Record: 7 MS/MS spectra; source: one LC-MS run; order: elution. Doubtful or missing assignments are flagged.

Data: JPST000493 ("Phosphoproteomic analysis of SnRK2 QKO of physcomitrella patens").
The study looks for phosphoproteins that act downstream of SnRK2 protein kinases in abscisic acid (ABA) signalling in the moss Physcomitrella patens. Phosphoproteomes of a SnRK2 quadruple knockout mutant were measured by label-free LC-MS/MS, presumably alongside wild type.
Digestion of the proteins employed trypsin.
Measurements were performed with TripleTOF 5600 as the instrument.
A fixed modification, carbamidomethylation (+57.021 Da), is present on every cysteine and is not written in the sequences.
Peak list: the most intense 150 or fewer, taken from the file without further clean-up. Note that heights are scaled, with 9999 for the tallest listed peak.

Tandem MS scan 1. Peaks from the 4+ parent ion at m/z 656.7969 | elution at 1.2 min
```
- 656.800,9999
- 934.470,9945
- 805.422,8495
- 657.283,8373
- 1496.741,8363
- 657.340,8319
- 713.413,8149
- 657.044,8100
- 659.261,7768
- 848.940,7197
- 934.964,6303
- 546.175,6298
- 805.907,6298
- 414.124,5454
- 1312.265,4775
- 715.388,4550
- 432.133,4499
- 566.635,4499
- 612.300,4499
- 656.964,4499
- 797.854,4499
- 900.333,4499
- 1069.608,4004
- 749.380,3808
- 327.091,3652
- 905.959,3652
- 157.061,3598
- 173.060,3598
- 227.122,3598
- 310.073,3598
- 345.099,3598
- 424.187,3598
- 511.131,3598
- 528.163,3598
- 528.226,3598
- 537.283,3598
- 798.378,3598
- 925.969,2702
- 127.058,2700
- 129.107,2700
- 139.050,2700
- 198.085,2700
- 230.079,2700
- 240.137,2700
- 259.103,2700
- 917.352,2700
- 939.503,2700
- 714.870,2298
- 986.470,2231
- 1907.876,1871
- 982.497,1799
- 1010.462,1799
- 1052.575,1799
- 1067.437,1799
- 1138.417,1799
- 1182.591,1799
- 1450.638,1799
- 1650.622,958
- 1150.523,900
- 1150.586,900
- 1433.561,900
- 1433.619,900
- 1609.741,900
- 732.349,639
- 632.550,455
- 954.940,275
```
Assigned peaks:
y9 1069.608
y13^2 797.854
y16^2 +NSL 954.940
b3 +DGG 230.079
b4 +D 345.099
b5 +S 432.133
b6 +N 546.175
b7 +L 659.261
b10 +GNS 917.352
y8-NH3 939.503
y9-NH3 1052.575
y13-H3PO4 1496.741
y14-H3PO4^2 805.422
y15-H3PO4^2 848.940
y16-H3PO4^2 905.959
y17-H3PO4^2 934.470
b4-H2O 327.091
b5-H2O 414.124
b6-H2O 528.163
b10-NH3 900.333
b16-H2O 1650.622
int. GNS 259.103
y17-H3PO4^2 isotope 934.964
Proposed sequence: DGGDSNLGNSLS[Phospho]NEDLSRPSERPK
Confidence: 70%
Lower-ranked matches: DGGDSNLGNSLSNEDLS[Phospho]RPSERPK, probability 10%; DGGDSNLGNSLSNEDLSRPS[Phospho]ERPK, probability 10%

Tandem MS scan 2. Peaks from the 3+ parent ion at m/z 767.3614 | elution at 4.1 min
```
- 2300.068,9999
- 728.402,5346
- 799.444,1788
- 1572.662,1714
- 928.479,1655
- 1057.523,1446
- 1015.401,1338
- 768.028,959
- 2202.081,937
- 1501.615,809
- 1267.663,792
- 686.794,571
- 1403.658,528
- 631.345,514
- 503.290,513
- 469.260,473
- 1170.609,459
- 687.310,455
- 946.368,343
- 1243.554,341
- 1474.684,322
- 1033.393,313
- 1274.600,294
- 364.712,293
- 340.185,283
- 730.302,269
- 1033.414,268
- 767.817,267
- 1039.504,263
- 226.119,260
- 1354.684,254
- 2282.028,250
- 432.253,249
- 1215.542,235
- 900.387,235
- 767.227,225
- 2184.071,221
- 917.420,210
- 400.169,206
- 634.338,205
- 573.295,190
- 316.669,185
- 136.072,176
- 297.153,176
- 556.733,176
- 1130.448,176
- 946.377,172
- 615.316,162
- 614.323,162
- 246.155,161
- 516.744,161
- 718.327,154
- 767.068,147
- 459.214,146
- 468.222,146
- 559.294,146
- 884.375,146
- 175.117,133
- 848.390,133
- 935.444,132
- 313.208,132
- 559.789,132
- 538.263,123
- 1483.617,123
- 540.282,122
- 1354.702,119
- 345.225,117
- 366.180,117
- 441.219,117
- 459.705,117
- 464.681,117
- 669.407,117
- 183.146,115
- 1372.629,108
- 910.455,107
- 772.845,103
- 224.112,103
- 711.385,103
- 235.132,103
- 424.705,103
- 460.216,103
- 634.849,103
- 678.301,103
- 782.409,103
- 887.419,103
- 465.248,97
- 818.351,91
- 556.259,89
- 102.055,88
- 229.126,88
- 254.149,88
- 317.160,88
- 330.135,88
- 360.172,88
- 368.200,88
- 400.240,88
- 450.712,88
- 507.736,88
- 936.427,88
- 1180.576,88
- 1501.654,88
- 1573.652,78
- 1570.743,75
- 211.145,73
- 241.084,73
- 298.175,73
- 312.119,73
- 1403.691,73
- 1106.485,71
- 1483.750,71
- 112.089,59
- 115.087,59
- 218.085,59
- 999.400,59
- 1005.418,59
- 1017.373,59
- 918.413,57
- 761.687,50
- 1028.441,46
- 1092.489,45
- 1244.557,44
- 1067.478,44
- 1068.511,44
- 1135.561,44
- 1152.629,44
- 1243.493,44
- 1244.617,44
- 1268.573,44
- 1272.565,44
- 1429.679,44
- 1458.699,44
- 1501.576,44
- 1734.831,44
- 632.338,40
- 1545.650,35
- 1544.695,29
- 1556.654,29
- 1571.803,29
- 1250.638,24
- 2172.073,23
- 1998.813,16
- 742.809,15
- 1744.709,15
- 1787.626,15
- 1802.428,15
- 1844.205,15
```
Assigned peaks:
y1 +R 175.117
y2 +A 246.155
y3 +V 345.225
y4 +S 432.253
y5 +A 503.290
y6 +Q 631.345
y7 +P 728.402
y7^2 364.712
y8 +A 799.444
y9 +E 928.479
y10 +E 1057.523
y11 +L 1170.609
y12 +P 1267.663
y12^2 634.338
y13 +S 1354.702
y14 +E 1483.750
y15 +S 1570.743
b2 +RR 313.208
b5 +S[Phospho]SY 730.302
b7 +SE 946.377
b8 +S 1033.414
b9 +P 1130.448
b10 +L 1243.554
b11^2 +E 686.794
b12 +E 1501.615
b13 +A 1572.662
y2-NH3 229.126
y6-NH3 614.323
y7-NH3 711.385
y8-NH3 782.409
y9-H2O 910.455
y10-H2O 1039.504
y12-NH3 1250.638
b4-H3PO4 469.260
b4-H3PO4^2 235.132
b5-H3PO4^2 316.669
b6-H2O^2 400.169
b7-H3PO4 848.390
b7-H3PO4^2 424.705
b7-H2O^2 464.681
b8-H3PO4 935.444
b8-H2O 1015.401
b8-H3PO4^2 468.222
b9-H3PO4^2 516.744
b9-H2O^2 556.733
b10-H3PO4^2 573.295
b11-H3PO4 1274.600
b12-H3PO4 1403.658
b12-H2O 1483.617
b12-NH3^2 742.809
b13-H3PO4 1474.684
a8 1005.418
a10 1215.542
prec-NH3^3 761.687
prec 2300.068
int. PL 211.145
int. PQ 226.119
int. APQ 297.153
int. SPL 298.175
int. PLE 340.185
E immonium 102.055
Y immonium 136.072
b10 isotope 1244.557
b13 isotope 1573.652
Proposed sequence: RRS[Phospho]SYSESPLEEAPQASVAR
Confidence: 50%
Lower-ranked matches: RRSS[Phospho]YSESPLEEAPQASVAR, probability 50%

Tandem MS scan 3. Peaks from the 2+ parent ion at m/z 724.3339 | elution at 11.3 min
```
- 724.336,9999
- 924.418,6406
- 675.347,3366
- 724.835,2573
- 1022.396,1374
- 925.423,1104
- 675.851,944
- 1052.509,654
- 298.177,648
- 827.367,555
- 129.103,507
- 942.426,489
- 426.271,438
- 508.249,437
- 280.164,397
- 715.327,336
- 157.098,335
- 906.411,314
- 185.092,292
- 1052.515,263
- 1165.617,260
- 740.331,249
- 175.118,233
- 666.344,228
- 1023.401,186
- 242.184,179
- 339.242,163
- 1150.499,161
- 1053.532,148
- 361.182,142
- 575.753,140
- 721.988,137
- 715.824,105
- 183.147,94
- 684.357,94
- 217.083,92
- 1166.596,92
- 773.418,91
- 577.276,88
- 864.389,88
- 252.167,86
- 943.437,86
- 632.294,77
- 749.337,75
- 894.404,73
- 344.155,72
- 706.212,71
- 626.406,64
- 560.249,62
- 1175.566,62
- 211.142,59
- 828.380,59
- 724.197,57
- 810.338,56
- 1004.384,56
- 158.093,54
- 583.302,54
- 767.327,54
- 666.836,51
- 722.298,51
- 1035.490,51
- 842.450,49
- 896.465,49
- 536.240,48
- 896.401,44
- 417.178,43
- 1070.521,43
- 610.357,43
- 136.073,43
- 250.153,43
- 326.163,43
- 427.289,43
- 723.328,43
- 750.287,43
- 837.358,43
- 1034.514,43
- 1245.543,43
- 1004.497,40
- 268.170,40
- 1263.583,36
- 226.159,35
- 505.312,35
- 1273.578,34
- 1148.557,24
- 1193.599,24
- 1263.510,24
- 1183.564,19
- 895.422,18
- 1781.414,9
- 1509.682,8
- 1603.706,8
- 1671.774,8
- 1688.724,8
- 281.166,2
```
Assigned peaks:
y1 +R 175.118
y3 +GE 361.182
y4 +F 508.249
y8 1022.396
y9 +K 1150.499
y9^2 575.753
y10 +I 1263.583
y10^2 632.294
b2 +SP 185.092
b3 +I 298.177
b4 +K 426.271
b6 +PS 610.357
b7 +Y 773.418
y1-NH3 158.093
y3-NH3 344.155
y5-H3PO4 577.276
y6-H3PO4 740.331
y7-H3PO4 827.367
y8-H3PO4 924.418
y8-H2O 1004.384
y9-H3PO4 1052.515
y10-H3PO4 1165.617
y10-H3PO4^2 583.302
b3-H2O 280.164
b5-H2O 505.312
b8-H3PO4 842.450
b11-H3PO4 1175.566
a2 157.098
prec-H3PO4^2 675.347
prec-H2O^2 715.327
prec^2 724.336
int. PI 211.142
int. IK 242.184
Y immonium 136.073
b3-H2O isotope 281.166
prec-H3PO4^2 isotope 675.851
prec-H2O^2 isotope 715.824
prec^2 isotope 724.835
y8-H3PO4 isotope 925.423
y8 isotope 1023.401
Proposed sequence: SPIKPSYS[Phospho]FGER
Confidence: 98%
Calculated mass: 1446.6544 Da | Mass error: -0.8 ppm | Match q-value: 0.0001

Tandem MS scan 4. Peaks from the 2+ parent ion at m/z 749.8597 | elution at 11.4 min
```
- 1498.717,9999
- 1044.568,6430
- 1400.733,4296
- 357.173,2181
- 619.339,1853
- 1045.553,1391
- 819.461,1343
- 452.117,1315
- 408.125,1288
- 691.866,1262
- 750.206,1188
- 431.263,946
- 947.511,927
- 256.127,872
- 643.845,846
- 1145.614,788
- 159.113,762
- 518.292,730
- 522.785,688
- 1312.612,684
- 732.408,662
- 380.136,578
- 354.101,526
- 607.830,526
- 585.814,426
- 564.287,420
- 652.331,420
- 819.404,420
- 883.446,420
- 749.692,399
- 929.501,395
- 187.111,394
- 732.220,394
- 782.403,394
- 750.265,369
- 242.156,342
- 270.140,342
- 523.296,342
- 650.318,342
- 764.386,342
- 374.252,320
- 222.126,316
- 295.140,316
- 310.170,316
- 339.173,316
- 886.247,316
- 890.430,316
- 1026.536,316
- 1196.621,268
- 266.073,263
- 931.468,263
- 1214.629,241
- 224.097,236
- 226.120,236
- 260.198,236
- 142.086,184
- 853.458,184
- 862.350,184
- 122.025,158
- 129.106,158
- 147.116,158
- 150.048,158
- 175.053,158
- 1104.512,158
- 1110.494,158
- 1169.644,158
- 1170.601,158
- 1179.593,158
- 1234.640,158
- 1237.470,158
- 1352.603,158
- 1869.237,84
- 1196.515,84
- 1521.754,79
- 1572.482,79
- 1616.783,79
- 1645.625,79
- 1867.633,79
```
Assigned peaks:
y2 +LK 260.198
y5 +GGG 431.263
y6 +S 518.292
y7 +T 619.339
y7^2 310.170
y9 +SL 819.461
y10 +Q 947.511
y11 +P 1044.568
y11^2 522.785
y12 +T 1145.614
y13 +S[Phospho] 1312.612
b2 +SV 187.111
b3 +S[Phospho] 354.101
b14 1352.603
y10-H2O 929.501
y13-H3PO4 1214.629
y13-H3PO4^2 607.830
b3-H3PO4 256.127
b4-H3PO4 357.173
b8-H3PO4 782.403
b9-H3PO4 883.446
a2 159.113
prec 1498.717
int. PQ 226.120
Proposed sequence: SVS[Phospho]TPQSLTSGGGLK
Confidence: 98%
Calculated mass: 1497.7076 Da | Mass error: -1.8 ppm | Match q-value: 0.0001

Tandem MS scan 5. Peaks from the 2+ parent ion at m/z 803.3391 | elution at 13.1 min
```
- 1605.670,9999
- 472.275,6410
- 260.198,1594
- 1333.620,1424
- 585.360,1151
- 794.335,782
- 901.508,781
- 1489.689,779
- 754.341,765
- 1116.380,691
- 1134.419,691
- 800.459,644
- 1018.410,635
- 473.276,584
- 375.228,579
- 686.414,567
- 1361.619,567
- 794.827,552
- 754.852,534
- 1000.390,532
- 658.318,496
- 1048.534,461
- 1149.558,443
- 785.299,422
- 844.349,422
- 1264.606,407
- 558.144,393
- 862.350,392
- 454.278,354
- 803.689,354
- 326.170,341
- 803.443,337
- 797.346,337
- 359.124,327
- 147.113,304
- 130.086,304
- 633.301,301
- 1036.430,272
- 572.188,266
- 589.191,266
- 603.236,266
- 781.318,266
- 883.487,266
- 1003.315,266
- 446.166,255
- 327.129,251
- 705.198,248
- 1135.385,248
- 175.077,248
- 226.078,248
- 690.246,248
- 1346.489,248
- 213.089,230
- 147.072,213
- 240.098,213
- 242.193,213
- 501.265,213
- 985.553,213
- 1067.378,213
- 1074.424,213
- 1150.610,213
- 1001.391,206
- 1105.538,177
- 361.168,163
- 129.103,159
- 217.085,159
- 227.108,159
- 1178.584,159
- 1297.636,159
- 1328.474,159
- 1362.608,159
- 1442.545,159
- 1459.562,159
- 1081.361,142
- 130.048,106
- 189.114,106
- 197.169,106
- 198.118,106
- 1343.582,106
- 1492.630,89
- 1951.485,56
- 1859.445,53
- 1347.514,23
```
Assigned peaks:
y1 +K 147.113
y2 +L 260.198
y3 +D 375.228
y4 +P 472.275
y5 +L 585.360
y6 +T 686.414
y7 +N 800.459
y8 +T 901.508
y9 +M[Oxidation] 1048.534
y11 +DT 1264.606
b5 558.144
b10 1134.419
b12 +PD 1346.489
b13 +L 1459.562
y1-H2O 129.103
y1-NH3 130.086
y8-H2O 883.487
y12-H3PO4 1333.620
b4-H3PO4 359.124
b9-H2O 1003.315
b10-H3PO4 1036.430
b10-H2O 1116.380
b12-H2O 1328.474
b13-H3PO4 1361.619
b13-NH3 1442.545
prec-H3PO4^2 754.341
prec-H2O^2 794.335
prec-NH3^2 794.827
prec 1605.670
int. PD 213.089
int. LPD 326.170
y4 isotope 473.276
Proposed sequence: SSS[Phospho]DTM[Oxidation]TNTLPDLK
Confidence: 70%
Lower-ranked matches: SS[Phospho]SDTM[Oxidation]TNTLPDLK, probability 10%; S[Phospho]SSDTM[Oxidation]TNTLPDLK, probability 10%

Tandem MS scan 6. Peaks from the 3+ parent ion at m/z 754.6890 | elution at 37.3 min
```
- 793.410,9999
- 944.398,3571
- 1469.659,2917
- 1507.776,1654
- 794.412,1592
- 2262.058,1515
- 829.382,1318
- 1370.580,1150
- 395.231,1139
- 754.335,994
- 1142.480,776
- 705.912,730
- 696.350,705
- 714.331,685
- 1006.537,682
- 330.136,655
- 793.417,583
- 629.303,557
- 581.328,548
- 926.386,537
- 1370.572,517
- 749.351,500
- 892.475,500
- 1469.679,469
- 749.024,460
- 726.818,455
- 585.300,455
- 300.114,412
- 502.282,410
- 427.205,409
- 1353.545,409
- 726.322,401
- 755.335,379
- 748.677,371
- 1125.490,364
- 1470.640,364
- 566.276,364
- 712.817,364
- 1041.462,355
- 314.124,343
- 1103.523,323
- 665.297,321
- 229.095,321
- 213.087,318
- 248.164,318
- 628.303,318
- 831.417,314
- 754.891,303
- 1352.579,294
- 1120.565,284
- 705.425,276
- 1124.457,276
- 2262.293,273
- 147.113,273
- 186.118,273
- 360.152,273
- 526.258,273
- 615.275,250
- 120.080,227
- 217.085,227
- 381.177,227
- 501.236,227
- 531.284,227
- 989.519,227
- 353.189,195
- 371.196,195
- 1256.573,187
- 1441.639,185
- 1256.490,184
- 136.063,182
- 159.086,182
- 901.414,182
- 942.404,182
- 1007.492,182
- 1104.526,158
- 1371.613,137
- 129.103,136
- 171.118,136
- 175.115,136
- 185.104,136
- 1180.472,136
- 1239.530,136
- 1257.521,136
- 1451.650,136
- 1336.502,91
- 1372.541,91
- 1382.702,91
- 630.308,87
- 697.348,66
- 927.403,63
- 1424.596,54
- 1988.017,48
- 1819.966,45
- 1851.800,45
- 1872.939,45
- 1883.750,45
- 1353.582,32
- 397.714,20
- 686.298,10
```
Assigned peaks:
y1 +K 147.113
y2 +T 248.164
y3 +F 395.231
y5 +SV 581.328
y6 +D 696.350
y7 +P 793.410
y8 +V 892.475
y9 +N 1006.537
y10 +N 1120.565
b3 +DDV 330.136
b5 +VR 585.300
b6 +E 714.331
b7 +D 829.382
b8 +D 944.398
b9 +P 1041.462
b10 +T 1142.480
b12 +NN 1370.580
b13 +V 1469.659
y1-H2O 129.103
y10-NH3 1103.523
y18-H2O^2 1007.492
b8-H2O 926.386
b10-NH3 1125.490
b11-NH3 1239.530
b12-H2O 1352.579
b12-NH3 1353.545
b13-H2O 1451.650
b13-H2O^2 726.322
b13-NH3^2 726.818
prec-H2O^3 748.677
prec-NH3^3 749.024
prec 2262.058
int. DP 213.087
int. NN 229.095
F immonium 120.080
y6 isotope 697.348
y7 isotope 794.412
y10-NH3 isotope 1104.526
b12-H2O isotope 1353.582
Proposed sequence: DDVVREDDPTNNVPDSVFTK
Confidence: 99%
Calculated mass: 2261.0448 Da | Mass error: +0.2 ppm | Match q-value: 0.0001

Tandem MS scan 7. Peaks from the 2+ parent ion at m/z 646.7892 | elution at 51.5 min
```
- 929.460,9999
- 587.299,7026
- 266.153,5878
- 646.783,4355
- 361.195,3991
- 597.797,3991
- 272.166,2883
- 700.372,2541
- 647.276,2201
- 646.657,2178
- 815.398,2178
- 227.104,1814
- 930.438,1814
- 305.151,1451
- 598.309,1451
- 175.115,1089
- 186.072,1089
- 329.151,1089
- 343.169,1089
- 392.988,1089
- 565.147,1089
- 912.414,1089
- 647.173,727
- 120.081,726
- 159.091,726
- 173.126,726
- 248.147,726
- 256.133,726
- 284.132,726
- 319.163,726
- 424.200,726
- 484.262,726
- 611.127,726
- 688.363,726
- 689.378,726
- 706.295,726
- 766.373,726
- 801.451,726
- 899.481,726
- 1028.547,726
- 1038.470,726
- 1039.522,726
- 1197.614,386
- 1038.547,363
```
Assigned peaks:
y1 +R 175.115
y2 +W 361.195
y4 +PE 587.299
y5 +L 700.372
y6 +D 815.398
y7 +N 929.460
y7-NH3 912.414
b3-H3PO4 266.153
prec-H3PO4^2 597.797
prec^2 646.783
W immonium 159.091
Proposed sequence: S[Phospho]PVNDLPEWR
Confidence: 99%
Calculated mass: 1291.5598 Da | Mass error: +3.1 ppm | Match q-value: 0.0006